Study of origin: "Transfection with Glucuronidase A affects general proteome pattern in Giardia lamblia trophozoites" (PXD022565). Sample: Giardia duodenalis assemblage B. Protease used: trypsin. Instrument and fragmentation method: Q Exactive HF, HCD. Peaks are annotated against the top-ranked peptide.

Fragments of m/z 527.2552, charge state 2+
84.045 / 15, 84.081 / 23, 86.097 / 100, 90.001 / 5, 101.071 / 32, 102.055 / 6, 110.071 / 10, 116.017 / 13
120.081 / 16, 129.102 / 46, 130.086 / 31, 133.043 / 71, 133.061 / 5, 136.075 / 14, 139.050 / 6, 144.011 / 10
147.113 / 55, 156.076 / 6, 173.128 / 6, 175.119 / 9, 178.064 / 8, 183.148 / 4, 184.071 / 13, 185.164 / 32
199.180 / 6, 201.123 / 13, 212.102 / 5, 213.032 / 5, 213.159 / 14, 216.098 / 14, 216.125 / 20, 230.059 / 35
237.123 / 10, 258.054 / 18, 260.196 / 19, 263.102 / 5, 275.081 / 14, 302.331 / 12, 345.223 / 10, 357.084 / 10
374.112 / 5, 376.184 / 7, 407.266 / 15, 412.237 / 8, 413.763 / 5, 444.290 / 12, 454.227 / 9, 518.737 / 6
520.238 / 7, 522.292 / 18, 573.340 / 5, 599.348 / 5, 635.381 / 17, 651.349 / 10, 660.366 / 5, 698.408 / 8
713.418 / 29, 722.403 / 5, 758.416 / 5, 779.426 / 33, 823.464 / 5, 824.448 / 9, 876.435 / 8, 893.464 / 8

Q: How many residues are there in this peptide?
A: Length: 9 residues.

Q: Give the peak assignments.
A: L/I immonium 86.097 | a1 133.043 | y1 147.113 | y1-H2O 129.102 | y7 779.426 | y1-NH3 130.086 | K-NH3 immonium 84.081 | y2 260.196 | b2-NH3 258.054 | y4 522.292 | y5 635.381 | F immonium 120.081 | y3 407.266 | b2 275.081 | SL internal 201.123 | y8-NH3 876.435 | y8 893.464 | LDF internal 376.184 | p-NH3²⁺ 518.737 | SL-CO internal 173.128 | y6 722.403 | DF internal 263.102

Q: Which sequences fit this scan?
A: C[Carbamidomethyl]NGSLDFIK (confidence 0.99)
Looks chimeric with: LYRPLDC[Carbamidomethyl]SEVGIR (3+), giving y1 175.119 | y3 345.223 | y4 444.290 | y6 660.366 | b6 758.416